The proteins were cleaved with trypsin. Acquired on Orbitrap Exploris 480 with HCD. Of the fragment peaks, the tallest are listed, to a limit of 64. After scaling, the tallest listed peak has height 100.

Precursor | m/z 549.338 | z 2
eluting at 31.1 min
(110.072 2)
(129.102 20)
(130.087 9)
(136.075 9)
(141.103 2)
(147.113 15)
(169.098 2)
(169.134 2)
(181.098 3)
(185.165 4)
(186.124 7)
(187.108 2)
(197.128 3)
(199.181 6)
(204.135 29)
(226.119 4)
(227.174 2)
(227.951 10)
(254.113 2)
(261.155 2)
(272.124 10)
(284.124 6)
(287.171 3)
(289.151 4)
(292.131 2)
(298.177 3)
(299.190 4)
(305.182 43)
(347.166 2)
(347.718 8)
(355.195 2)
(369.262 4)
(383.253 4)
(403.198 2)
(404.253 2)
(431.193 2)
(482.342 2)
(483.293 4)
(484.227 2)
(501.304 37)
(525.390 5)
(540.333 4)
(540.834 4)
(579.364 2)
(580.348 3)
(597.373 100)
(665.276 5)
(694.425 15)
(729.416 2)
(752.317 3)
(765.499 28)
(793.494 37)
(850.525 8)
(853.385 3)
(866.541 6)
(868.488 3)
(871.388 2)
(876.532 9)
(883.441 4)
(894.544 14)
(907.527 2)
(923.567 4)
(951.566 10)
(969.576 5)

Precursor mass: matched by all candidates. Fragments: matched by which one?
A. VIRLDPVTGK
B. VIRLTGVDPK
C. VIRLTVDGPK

VIRLDPVTGK, choice A. Count the b and y ions that match: 15 for A, 5 for B and 5 for C.

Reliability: very strong
Fragment ions: y1-H2O at 129.102, y1-NH3 at 130.087, y1 at 147.113, PV-CO internal at 169.134, a2 at 185.165, y2-H2O at 186.124, y2-NH3 at 187.108, PV internal at 197.128, y2 at 204.135, y3-H2O at 287.171, PVT internal at 298.177, b5++ at 299.190, y3 at 305.182, b6++ at 347.718, b3 at 369.262, y4 at 404.253, b4 at 482.342, y5-H2O at 483.293, y5 at 501.304, parent-H2O++ at 540.333, parent-H2O++ isotope at 540.834, b5-H2O at 579.364, b5-NH3 at 580.348, b5 at 597.373, b6 at 694.425, y7 at 729.416, a7 at 765.499, b7 at 793.494, y8-NH3 at 868.488, b8-H2O at 876.532, b8 at 894.544, a9 at 923.567, b9 at 951.566